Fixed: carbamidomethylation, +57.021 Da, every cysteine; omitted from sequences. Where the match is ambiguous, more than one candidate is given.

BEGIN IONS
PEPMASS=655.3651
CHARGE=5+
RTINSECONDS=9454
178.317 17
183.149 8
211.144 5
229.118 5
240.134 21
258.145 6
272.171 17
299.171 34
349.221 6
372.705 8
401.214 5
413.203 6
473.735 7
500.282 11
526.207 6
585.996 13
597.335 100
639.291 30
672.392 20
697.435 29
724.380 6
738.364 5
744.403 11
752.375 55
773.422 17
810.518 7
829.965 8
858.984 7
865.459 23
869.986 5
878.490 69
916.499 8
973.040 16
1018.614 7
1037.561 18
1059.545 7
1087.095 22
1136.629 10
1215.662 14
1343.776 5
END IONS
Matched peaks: 272.171 = y2 +PR | 401.214 = y3 +E | 500.282 = y4 +V | 597.335 = y5 +P | 299.171 = y5^2+ | 744.403 = y6 +F | 372.705 = y6^2+ | 258.145 = b3 +GTV | 1215.662 = b24^2+ | 240.134 = b3-H2O
Suggested sequence: GTVVELDALADAIKDKHLIGAAIDVFPVEPR (tentative, 60%)
Measured neutral mass: 3271.789 Da
Probable co-eluting peptide: HCDLLLLPLSDPLDHALPAAGLLR/4 at m/z 655.86, with 526.207 = b4 | 639.291 = b5 | 697.435 = y7 | 752.375 = b6 | 810.518 = y8 | 865.459 = b7 | 1018.614 = y10 | 1343.776 = y13

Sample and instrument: Conditions of this sample: organism: Homo sapiens; method: Orbitrap Fusion Lumos, trypsin digest, EThcD. Enzyme: trypsin. Fragmentation method: HCD.